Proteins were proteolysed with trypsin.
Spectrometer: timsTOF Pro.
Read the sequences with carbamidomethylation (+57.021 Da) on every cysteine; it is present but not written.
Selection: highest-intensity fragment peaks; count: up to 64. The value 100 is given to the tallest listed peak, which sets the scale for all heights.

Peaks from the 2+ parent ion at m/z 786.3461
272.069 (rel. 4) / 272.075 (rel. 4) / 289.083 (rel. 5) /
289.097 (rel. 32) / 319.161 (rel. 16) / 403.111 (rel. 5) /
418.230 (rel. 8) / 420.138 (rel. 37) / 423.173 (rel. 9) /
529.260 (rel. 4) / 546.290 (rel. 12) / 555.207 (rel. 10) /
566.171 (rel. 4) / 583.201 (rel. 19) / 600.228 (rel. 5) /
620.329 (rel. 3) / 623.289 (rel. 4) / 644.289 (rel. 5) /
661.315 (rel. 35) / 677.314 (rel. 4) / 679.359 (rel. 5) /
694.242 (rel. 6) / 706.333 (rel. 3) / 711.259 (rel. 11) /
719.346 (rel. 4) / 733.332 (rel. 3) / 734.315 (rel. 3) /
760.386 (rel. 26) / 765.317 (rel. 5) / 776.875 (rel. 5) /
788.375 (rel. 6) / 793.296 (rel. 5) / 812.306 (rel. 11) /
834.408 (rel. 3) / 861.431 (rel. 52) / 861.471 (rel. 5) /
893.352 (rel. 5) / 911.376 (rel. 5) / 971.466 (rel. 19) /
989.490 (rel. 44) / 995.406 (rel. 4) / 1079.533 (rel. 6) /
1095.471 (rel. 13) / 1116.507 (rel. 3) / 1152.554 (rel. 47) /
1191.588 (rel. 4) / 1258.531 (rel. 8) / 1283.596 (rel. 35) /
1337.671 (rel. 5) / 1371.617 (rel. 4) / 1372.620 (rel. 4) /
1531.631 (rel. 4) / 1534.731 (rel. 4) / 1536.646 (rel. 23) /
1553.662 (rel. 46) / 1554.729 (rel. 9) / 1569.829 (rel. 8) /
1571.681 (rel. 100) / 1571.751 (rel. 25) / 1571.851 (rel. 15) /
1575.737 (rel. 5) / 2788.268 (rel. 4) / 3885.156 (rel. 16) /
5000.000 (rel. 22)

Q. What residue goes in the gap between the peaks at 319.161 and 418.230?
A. The two peaks differ by 99.069; this matches valine (V), residue mass 99.068.

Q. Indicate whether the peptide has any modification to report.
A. No modification to report.

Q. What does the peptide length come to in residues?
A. It has 13 residues.

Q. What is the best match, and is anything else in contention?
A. CQMYQSIDQVGDK
Certainty: 99%
Also possible: n/a

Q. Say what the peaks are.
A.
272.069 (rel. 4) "b2-NH3" / 272.075 (rel. 4) "?" / 289.083 (rel. 5) "?" /
289.097 (rel. 32) "b2" / 319.161 (rel. 16) "y3" / 403.111 (rel. 5) "b3-NH3" /
418.230 (rel. 8) "y4" / 420.138 (rel. 37) "b3" / 423.173 (rel. 9) "internal QMY" /
529.260 (rel. 4) "y5-NH3" / 546.290 (rel. 12) "y5" / 555.207 (rel. 10) "a4" /
566.171 (rel. 4) "b4-NH3" / 583.201 (rel. 19) "b4" / 600.228 (rel. 5) "?" /
620.329 (rel. 3) "?" / 623.289 (rel. 4) "?" / 644.289 (rel. 5) "y6-NH3" /
661.315 (rel. 35) "y6" / 677.314 (rel. 4) "?" / 679.359 (rel. 5) "?" /
694.242 (rel. 6) "?" / 706.333 (rel. 3) "y12 2+" / 711.259 (rel. 11) "b5" /
719.346 (rel. 4) "?" / 733.332 (rel. 3) "?" / 734.315 (rel. 3) "?" /
760.386 (rel. 26) "?" / 765.317 (rel. 5) "?" / 776.875 (rel. 5) "?" /
788.375 (rel. 6) "?" / 793.296 (rel. 5) "?" / 812.306 (rel. 11) "?" /
834.408 (rel. 3) "?" / 861.431 (rel. 52) "y8" / 861.471 (rel. 5) "?" /
893.352 (rel. 5) "?" / 911.376 (rel. 5) "b7" / 971.466 (rel. 19) "?" /
989.490 (rel. 44) "y9" / 995.406 (rel. 4) "?" / 1079.533 (rel. 6) "?" /
1095.471 (rel. 13) "?" / 1116.507 (rel. 3) "?" / 1152.554 (rel. 47) "y10" /
1191.588 (rel. 4) "?" / 1258.531 (rel. 8) "?" / 1283.596 (rel. 35) "y11" /
1337.671 (rel. 5) "?" / 1371.617 (rel. 4) "?" / 1372.620 (rel. 4) "?" /
1531.631 (rel. 4) "?" / 1534.731 (rel. 4) "?" / 1536.646 (rel. 23) "?" /
1553.662 (rel. 46) "?" / 1554.729 (rel. 9) "?" / 1569.829 (rel. 8) "?" /
1571.681 (rel. 100) "precursor" / 1571.751 (rel. 25) "?" / 1571.851 (rel. 15) "?" /
1575.737 (rel. 5) "?" / 2788.268 (rel. 4) "?" / 3885.156 (rel. 16) "?" /
5000.000 (rel. 22) "?"